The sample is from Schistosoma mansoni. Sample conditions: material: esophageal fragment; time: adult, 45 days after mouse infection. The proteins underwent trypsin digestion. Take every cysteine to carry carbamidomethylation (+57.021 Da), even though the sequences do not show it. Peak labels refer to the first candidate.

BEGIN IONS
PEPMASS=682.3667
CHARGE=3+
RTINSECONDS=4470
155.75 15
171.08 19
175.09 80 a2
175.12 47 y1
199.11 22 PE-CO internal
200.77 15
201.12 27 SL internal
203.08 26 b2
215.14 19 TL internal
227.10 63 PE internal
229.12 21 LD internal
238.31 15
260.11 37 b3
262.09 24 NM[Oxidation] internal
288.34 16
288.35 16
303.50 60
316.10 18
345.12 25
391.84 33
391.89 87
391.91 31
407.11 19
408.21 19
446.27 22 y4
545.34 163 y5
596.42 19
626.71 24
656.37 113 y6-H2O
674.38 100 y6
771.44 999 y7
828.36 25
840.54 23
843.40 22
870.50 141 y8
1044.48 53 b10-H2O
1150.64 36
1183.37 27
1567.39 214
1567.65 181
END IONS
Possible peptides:
#1 AMGLDIVNM[Oxidation]TLVPEVSLAR [high]
Monoisotopic mass: 2044.0697 Da; Explained intensity: 67%; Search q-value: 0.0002; Protein's organism: Schistosoma mansoni; Observed mass: 2044.078 Da; Residues whose order the peaks leave open: A1-M2, L4-L11, S16-A18